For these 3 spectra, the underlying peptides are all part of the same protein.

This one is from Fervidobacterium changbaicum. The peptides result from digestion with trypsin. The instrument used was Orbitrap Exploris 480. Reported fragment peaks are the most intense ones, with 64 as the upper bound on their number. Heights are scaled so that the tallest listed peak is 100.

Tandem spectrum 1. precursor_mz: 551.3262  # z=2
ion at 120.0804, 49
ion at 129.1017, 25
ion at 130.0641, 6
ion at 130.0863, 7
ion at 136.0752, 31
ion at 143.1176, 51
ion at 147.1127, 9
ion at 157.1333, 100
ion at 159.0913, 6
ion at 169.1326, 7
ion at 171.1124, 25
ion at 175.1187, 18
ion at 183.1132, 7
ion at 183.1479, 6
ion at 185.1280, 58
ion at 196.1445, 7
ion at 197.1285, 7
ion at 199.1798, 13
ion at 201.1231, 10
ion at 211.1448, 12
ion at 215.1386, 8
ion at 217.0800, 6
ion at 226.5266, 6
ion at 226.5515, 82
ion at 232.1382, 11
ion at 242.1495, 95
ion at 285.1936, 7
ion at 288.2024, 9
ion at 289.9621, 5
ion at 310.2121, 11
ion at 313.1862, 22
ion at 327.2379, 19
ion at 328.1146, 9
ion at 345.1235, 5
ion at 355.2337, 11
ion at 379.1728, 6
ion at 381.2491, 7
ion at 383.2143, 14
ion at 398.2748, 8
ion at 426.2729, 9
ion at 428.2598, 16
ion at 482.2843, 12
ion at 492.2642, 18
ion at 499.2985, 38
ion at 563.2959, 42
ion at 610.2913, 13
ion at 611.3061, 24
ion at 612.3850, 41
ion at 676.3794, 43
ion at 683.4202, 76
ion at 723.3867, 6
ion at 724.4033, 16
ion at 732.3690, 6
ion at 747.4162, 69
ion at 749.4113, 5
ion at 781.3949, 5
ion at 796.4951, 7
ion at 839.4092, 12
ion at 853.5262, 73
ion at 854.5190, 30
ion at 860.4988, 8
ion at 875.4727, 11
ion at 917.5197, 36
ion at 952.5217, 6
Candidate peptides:
- ALGLALALM[Oxidation]GR (prob. 0.99)
Interpreted peaks: 157.1333 a2; 242.1495 b3; 683.4202 y7-CH4SO; 853.5262 y9-CH4SO; 747.4162 y7; 185.1280 b2; 676.3794 y6; 563.2959 y5; 612.3850 y6-CH4SO; 499.2985 y5-CH4SO; 917.5197 y9; 327.2379 a4; 492.2642 y4; 175.1187 y1; 428.2598 y4-CH4SO; 232.1382 y2; 355.2337 b4; 426.2729 b5; 398.2748 a5; 860.4988 y8; 379.1728 y3

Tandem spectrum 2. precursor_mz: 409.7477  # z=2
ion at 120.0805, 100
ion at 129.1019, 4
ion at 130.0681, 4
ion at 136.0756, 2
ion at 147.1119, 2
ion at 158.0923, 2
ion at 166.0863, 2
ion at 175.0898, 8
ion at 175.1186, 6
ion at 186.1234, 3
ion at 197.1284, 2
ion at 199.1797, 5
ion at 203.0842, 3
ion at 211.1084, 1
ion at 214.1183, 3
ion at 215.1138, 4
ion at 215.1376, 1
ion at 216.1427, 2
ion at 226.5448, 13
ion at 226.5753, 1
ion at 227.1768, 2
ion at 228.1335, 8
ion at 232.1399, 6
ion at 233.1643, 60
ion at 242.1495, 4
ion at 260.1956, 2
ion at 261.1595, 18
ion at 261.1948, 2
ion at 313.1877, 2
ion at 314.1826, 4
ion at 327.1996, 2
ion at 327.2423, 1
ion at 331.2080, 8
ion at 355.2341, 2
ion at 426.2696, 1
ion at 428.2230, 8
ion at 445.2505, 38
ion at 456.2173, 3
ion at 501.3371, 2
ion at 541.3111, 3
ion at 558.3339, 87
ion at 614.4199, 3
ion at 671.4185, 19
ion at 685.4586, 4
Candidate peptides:
- FLINVGR (prob. 0.99)
Interpreted peaks: 120.0805 immonium F; 558.3339 y5; 233.1643 a2; 445.2505 y4; 671.4185 y6; 261.1595 b2; 331.2080 y3; 228.1335 internal IN; 428.2230 y4-NH3; 175.1186 y1; 232.1399 y2; 199.1797 internal LI-CO; 314.1826 y3-NH3; 215.1138 y2-NH3; 186.1234 internal NV-CO; 541.3111 y5-NH3; 214.1183 internal NV; 158.0923 y1-NH3; 227.1768 internal LI; 327.1996 internal INV

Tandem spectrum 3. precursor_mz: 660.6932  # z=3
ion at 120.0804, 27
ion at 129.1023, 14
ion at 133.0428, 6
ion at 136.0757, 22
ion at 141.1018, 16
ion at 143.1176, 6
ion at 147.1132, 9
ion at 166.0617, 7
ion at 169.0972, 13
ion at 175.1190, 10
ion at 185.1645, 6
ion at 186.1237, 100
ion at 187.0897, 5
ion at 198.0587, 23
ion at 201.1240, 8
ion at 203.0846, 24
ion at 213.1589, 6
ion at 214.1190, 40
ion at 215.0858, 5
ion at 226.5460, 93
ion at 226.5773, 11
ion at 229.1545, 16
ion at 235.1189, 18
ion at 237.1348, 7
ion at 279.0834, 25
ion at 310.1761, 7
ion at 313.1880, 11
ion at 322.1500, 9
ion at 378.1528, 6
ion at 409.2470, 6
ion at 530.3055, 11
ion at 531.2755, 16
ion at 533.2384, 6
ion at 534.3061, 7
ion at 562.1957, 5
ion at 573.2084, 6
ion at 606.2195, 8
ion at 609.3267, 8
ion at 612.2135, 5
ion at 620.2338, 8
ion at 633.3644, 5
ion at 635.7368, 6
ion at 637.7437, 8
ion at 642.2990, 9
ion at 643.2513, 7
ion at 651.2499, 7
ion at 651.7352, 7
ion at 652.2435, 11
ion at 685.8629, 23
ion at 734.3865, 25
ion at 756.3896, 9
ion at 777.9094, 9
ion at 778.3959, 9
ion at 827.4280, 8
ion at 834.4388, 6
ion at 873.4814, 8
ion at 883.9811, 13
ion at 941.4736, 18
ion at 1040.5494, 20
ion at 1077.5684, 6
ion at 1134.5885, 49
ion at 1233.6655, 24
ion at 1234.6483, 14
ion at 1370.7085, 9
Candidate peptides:
- NVVISPHVGGFTIEGQIGR (prob. 0.99)
Interpreted peaks: 186.1237 a2; 1134.5885 y11; 214.1190 b2; 120.0804 immonium F; 734.3865 y14^2; 1233.6655 y12; 685.8629 y13^2; 883.9811 y17^2; 313.1880 b3; 530.3055 y5; 175.1190 y1; 322.1500 internal SPH; 1370.7085 y13; 777.9094 y15^2; 873.4814 y8; 1077.5684 y10; 409.2470 b4-NH3; 834.4388 y16^2
Probably mixed in: M[Oxidation]MVNAFAEVYK, charge 2, m/z 659.81; its peaks: 147.1132 y1; 279.0834 b2; 310.1761 y2; 378.1528 b3; 609.3267 y5; 756.3896 y6; 827.4280 y7; 941.4736 y8

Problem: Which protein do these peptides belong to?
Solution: Hydroxyacid dehydrogenase (CBS1_01925, A0ABX5QQI4).

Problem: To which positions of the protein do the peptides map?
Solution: ALGLALALMGR (103-113), FLINVGR (226-232), NVVISPHVGGFTIEGQIGR (281-299).

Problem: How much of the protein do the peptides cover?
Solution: Residues covered: 37; residues in the protein: 326; coverage: 11%.